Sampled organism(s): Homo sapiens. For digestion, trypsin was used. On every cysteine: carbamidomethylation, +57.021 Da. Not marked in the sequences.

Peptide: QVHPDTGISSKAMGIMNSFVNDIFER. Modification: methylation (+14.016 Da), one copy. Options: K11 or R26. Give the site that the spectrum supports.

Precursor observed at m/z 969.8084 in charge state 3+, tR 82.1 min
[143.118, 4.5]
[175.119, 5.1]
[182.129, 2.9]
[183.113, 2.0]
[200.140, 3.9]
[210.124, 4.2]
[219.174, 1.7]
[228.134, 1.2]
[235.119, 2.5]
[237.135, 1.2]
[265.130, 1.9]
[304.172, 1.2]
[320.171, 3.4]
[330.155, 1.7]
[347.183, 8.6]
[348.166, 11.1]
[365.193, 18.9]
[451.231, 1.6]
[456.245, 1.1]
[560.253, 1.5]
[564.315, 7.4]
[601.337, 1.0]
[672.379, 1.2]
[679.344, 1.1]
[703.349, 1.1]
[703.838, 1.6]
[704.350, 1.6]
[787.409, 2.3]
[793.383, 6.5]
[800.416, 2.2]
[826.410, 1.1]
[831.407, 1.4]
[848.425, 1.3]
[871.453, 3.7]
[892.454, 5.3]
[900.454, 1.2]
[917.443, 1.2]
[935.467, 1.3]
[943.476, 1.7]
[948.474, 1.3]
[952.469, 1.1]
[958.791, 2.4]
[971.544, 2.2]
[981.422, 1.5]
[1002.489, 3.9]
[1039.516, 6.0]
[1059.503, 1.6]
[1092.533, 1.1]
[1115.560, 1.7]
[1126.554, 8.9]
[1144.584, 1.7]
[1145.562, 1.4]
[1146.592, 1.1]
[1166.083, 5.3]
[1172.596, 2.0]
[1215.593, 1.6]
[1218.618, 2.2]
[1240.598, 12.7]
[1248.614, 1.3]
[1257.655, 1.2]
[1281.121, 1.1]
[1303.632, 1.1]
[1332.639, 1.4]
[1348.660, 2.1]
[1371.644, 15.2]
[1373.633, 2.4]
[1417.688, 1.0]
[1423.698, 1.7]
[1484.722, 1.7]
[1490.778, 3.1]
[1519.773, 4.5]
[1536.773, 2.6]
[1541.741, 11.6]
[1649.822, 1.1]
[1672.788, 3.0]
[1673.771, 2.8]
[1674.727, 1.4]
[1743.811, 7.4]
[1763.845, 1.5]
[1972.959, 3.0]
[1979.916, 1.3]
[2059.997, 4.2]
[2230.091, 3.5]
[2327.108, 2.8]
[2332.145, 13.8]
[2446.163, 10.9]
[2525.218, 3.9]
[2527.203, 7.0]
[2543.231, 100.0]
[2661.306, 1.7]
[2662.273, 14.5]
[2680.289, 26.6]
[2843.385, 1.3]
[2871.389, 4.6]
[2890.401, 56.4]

The ion evidence from y10 at 1240.598, y11 at 1371.644 and y13 at 1541.741 matches a modified K11 and not a modification on R26. The modification lies on K11, hence QVHPDTGISSK[+14.0157]AMGIMNSFVNDIFER.

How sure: 90%
Identified fragments:
- y1, 175.119
- a2, 200.140
- b2-H2O, 210.124
- b2, 228.134
- int(HP), 235.119
- int(VH), 237.135
- b3-H2O, 347.183
- b3-NH3, 348.166
- b3, 365.193
- y3, 451.231
- b5-NH3, 560.253
- y4, 564.315
- y5, 679.344
- b14-H2O²⁺, 703.349
- b14-NH3²⁺, 703.838
- y6, 793.383
- b8-NH3, 831.407
- b8, 848.425
- y7, 892.454
- b9-H2O, 917.443
- b9, 935.467
- y16²⁺, 943.476
- y8, 1039.516
- y20²⁺, 1115.560
- y9, 1126.554
- b11-H2O, 1146.592
- y21²⁺, 1166.083
- b12-NH3, 1218.618
- y10, 1240.598
- b13-H2O, 1348.660
- y11, 1371.644
- b14, 1423.698
- y12, 1484.722
- b15-NH3, 1519.773
- b15, 1536.773
- y13, 1541.741
- b16-H2O, 1649.822
- y14, 1672.788
- y15, 1743.811
- b17-H2O, 1763.845
- y17, 1972.959
- y18, 2059.997
- y20, 2230.091
- b22-NH3, 2327.108
- y22, 2446.163
- y23-H2O, 2525.218
- y23, 2543.231
- y24-H2O, 2662.273
- y24, 2680.289